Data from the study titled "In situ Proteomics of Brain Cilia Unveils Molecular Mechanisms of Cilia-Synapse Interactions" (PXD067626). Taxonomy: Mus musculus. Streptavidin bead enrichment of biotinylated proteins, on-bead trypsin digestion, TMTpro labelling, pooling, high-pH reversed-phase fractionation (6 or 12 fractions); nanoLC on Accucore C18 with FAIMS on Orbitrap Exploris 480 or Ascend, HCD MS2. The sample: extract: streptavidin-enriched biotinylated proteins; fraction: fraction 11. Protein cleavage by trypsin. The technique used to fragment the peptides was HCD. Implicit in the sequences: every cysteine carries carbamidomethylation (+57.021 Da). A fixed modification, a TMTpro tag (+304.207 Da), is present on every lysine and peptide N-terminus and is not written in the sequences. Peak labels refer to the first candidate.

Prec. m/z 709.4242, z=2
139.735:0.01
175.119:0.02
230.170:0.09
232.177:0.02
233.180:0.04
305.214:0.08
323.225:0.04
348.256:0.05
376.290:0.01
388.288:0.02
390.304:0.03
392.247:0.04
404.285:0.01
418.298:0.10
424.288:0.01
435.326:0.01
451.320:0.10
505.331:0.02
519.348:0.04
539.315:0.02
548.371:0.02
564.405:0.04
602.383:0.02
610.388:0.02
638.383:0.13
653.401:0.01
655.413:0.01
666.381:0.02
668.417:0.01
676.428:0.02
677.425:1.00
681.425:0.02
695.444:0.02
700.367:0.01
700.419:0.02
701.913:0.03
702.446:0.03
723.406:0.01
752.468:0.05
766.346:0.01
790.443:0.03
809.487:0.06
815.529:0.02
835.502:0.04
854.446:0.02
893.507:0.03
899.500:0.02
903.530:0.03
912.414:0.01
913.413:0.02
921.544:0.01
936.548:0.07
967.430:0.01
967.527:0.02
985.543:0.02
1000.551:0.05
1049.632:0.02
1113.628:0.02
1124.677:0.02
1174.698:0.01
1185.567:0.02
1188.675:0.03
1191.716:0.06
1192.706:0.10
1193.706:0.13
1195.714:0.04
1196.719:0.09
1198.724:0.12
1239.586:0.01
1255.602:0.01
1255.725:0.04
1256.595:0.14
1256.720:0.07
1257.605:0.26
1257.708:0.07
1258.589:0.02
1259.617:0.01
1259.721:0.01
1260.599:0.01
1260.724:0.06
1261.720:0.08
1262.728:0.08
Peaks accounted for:
| m/z | ion |
|---|---|
| 451.32 | y1 +K |
| 564.41 | y2 +L |
| 695.44 | y3 +M |
| 752.47 | y4 +G |
| 899.50 | y5 +M[Oxidation] |
| 1000.55 | y6 +T |
| 418.30 | b1 +L |
| 519.35 | b2 +T |
| 666.38 | b3 +M[Oxidation] |
| 723.41 | b4 +G |
| 854.45 | b5 +M |
| 967.53 | b6 +L |
| 835.50 | y5-CH4SO |
| 936.55 | y6-CH4SO |
| 602.38 | b3-CH4SO |
| 790.44 | b5-CH4SO |
| 903.53 | b6-CH4SO |
| 390.30 | a1 |
| 638.38 | a3 |
| 677.43 | precursor-CH4SO^2+ |
| 700.42 | precursor-H2O^2+ |
| 305.21 | tag ion |
Candidate peptides:
  LTM[Oxidation]GMLK: 0.99
Modified residues: oxidation on M3
Formula: C50[13C]14H114N10[15N]4O16S2
Theoretical neutral mass: 1416.8330 Da
Intensity explained: 45%
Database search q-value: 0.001
Species: Mus musculus